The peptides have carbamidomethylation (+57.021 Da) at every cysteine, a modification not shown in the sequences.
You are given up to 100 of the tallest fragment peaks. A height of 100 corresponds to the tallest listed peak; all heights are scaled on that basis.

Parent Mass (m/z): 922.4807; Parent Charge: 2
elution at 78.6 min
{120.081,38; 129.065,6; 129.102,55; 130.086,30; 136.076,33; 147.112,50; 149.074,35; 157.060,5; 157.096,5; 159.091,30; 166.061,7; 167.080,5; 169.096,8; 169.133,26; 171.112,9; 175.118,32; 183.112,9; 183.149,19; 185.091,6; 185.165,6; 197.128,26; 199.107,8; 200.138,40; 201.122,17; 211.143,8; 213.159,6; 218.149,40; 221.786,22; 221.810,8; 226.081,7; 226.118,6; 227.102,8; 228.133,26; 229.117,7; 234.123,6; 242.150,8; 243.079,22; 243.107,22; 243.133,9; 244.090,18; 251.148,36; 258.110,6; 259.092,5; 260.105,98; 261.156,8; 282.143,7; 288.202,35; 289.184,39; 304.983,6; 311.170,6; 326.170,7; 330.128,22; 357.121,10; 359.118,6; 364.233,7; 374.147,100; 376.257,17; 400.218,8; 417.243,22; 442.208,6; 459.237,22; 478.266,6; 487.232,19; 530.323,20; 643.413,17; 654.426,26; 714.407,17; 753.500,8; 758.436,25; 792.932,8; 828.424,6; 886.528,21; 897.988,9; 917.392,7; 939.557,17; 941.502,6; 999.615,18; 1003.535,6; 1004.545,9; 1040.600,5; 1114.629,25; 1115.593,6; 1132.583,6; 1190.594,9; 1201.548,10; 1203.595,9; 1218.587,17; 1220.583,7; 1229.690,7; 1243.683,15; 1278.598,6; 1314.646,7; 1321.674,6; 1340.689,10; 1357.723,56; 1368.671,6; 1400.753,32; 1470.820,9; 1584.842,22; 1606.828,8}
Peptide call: MQNINEDLKDILQAAK
Estimated confidence: 0.99
Close rivals: none close
Mods: none; Molecular formula: C78H134N22O27S; Theoretical neutral mass: 1842.9509 Da; Mass error: -2.2 ppm; Matched intensity: 54%; Bonds covered: 14 of 15; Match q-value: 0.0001; Order not shown by the fragments: M1-Q2
Annotated peaks: 129.102 y1-H2O, 130.086 y1-NH3, 147.112 y1, 200.138 y2-H2O, 201.122 y2-NH3, 218.149 y2, 226.081 internal-NE-H2O, 228.133 internal-NI, 229.117 internal-DL, 242.150 internal-LQ, 243.079 b2-NH3, 243.107 internal-QN, 244.090 internal-NE, 260.105 b2, 289.184 y3, 357.121 b3-NH3, 359.118 internal-NED, 374.147 b3, 400.218 y4-NH3, 417.243 y4, 459.237 a4, 487.232 b4, 530.323 y5, 643.413 y6, 758.436 y7, 792.932 y14^2, 886.528 y8, 999.615 y9, 1114.629 y10, 1201.548 b10, 1243.683 y11, 1314.646 b11, 1340.689 y12-NH3, 1357.723 y12, 1470.820 y13, 1584.842 y14

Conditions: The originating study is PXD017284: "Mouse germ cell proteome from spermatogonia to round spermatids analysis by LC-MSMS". The sample under study is from Mus musculus. Experimental condition: material: male germ cells; fraction: fraction 3. Peptides were generated by digestion with trypsin. Mass spectrometer: Q Exactive HF. Fragmentation method: HCD.